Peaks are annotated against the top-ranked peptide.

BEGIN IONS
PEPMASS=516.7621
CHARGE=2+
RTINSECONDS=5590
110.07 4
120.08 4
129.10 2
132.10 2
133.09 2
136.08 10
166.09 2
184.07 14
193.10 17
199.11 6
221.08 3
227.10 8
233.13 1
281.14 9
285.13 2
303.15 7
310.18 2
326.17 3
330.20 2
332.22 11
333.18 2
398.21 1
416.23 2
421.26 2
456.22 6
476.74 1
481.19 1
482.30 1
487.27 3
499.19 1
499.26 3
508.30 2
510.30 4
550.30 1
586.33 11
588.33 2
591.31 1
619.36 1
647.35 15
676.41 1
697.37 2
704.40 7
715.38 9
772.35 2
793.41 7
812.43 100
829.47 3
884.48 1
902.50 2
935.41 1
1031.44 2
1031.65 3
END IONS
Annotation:
y1 +F	166.09
y2 +H	303.15
y3 +L	416.23
y4 +A	487.27
y5 +V	586.33
y6 +E	715.38
y7 +P	812.43
y2-18	285.13
y6-18	697.37
a2	193.10
internal-PE-28	199.11
internal-PE	227.10
internal-PEV	326.17
internal-VALH	421.26
internal-PEVAL	510.30
internal-PEVALH	647.35
imm H	110.07
imm F	120.08
imm Y	136.08
Potential peptides:
1) GYPEVALHF | 0.99
Modified residues: none | Chemical formula: C50H69N11O13 | Calculated monoisotopic mass: 1031.5076 Da | Precursor error: +2.0 ppm | Bonds covered: 7 of 8 | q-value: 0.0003 | From protein: Coatomer subunit alpha (COPA, P53621) | Residues: 633-641 | Precursor neutral mass: 1031.510 Da | Order taken from the database: G1-Y2
Likely interfering peptide: KYLADLPTL, charge 2, m/z 517.30; its peaks: y1 132.10, y3 330.20, b5 591.31, b6 704.40, b8 902.50

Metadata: Sampled organism(s): Homo sapiens. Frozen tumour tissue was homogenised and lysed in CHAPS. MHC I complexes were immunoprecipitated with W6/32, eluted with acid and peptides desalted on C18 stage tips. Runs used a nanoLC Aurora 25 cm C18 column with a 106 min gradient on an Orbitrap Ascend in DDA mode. Conditions of this sample: material: primary tumor tissue (colon); clinical group: mucinous adenocarcinoma; extract: HLA class I peptides (W6/32 immunoprecipitation). Keep in mind that nobody digested this sample with a protease before measuring it. Data were collected on Orbitrap Ascend.